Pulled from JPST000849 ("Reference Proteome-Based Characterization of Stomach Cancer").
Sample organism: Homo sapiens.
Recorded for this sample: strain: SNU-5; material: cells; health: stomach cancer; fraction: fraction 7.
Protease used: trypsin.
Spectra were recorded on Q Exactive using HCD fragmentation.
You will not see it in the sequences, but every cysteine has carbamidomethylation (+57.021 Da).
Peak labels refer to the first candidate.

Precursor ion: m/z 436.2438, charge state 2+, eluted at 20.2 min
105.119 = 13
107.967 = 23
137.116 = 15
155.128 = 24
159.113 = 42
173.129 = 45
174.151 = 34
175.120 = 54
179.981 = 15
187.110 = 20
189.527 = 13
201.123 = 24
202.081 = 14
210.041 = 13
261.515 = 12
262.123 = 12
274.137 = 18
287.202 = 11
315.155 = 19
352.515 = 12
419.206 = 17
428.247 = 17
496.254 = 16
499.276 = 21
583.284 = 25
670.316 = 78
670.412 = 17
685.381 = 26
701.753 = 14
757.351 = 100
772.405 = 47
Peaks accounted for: 772.405 y7; 159.113 a2; 685.381 y6; 155.128 y1; 499.276 y4; 187.110 b2; 315.155 y2; 274.137 b3; 428.247 y3; 137.116 y1-H2O
Likeliest peptide: VSSVALCK(+8) - 99%
Elemental formula: C30[13C]6H66N8[15N]2O12S
Theoretical neutral mass: 870.4724 Da
Precursor error: +0.7 ppm
Share of listed intensity explained: 31%
Order taken from the database: none